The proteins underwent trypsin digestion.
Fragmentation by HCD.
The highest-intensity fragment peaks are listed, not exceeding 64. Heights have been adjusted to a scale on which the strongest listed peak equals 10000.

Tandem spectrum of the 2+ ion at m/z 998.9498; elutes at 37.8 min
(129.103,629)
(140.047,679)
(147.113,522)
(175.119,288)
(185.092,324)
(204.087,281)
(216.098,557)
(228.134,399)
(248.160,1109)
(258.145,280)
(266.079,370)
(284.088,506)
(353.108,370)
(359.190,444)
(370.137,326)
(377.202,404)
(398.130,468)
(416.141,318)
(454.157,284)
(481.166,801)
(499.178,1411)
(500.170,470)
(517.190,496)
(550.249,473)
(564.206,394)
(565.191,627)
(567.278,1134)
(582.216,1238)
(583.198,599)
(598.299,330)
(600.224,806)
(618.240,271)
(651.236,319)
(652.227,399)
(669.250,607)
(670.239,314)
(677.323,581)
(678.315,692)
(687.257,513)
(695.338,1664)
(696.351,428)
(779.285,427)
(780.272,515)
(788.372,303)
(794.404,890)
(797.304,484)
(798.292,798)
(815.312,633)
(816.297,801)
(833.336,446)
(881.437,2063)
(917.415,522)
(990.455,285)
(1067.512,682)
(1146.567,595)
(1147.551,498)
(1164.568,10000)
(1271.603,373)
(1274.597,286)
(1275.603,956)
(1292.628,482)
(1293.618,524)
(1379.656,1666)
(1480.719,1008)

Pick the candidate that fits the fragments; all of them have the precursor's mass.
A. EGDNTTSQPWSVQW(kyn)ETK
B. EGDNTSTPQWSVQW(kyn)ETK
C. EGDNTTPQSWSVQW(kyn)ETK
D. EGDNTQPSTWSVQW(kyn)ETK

The answer is EGDNTTSQPWSVQW(kyn)ETK, option A. b and y ions matched in the spectrum: 16 for A, 13 for B, 13 for C and 11 for D.

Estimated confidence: fairly high, 90%
Fragment annotation: 147.113 -> y1 +K, 248.160 -> y2 +T, 377.202 -> y3 +E, 567.278 -> y4 +W(kyn), 695.338 -> y5 +Q, 794.404 -> y6 +V, 881.437 -> y7 +S, 1067.512 -> y8 +W, 1164.568 -> y9 +P, 1292.628 -> y10 +Q, 1379.656 -> y11 +S, 1480.719 -> y12 +T, 416.141 -> b4, 517.190 -> b5 +T, 618.240 -> b6 +T, 833.336 -> b8 +SQ, 129.103 -> y1-H2O, 359.190 -> y3-H2O, 550.249 -> y4-NH3, 677.323 -> y5-H2O, 678.315 -> y5-NH3, 1146.567 -> y9-H2O, 1147.551 -> y9-NH3, 1275.603 -> y10-NH3, 284.088 -> b3-H2O, 398.130 -> b4-H2O, 499.178 -> b5-H2O, 500.170 -> b5-NH3, 600.224 -> b6-H2O, 687.257 -> b7-H2O, 815.312 -> b8-H2O, 816.297 -> b8-NH3, 216.098 -> int. NT, 228.134 -> int. VQ, 598.299 -> int. PWSVQ, 788.372 -> int. PWSVQW(kyn)